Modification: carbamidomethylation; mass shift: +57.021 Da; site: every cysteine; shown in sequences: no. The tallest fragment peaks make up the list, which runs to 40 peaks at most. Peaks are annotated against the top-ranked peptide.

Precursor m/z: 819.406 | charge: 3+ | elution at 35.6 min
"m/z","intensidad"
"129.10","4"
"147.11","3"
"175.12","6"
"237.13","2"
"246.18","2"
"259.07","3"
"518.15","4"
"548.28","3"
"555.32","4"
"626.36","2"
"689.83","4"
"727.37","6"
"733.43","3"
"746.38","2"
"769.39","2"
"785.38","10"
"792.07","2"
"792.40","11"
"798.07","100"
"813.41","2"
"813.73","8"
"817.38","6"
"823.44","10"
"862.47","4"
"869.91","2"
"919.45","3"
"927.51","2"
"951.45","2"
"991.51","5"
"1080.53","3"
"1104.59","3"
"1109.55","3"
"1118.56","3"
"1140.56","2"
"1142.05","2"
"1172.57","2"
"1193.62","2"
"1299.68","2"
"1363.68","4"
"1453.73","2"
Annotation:
175.12 y1
548.28 y4
555.32 b5
626.36 b6
798.07 parent-CH4SO(3+)
813.41 parent-H2O(3+)
813.73 parent-NH3(3+)
817.38 b14(2+)
823.44 y6
919.45 y15-CH4SO(2+)
951.45 y15(2+)
1142.05 y19-NH3(2+)
1172.57 y9
Candidates:
1) RVAVEAPM(ox)REEYADFKPFER 90%
Molecular formula: C109H166N30O33S; Theoretical neutral mass: 2455.1954 Da; Intensity explained: 61%; Bond coverage: 6 of 19; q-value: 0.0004; Source protein: Reticulon-4 (RTN4, Q9NQC3); Location: 373-392; Organism: Homo sapiens; Measured neutral mass: 2455.196 Da; Stretches of unproven order: R1-E5, P7-E11, Y12-D14, F15-K16, P17-E19
Another precursor seems to contribute: EM(ox)SGDLEEGM(ox)LAVVK (2+), giving y1 147.11, y2 246.18, y7 733.43, y8 862.47, y9 991.51, y10 1104.59, y13 1363.68

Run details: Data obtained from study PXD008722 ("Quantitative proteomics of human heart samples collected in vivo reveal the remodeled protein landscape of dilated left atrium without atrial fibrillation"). Material from Homo sapiens was analysed. Sample conditions: material: right atrium biopsy; clinical group: mitral valve regurgitation; fraction: 3. The peptides come from proteins digested with trypsin. Instrument and fragmentation method: Q Exactive, HCD.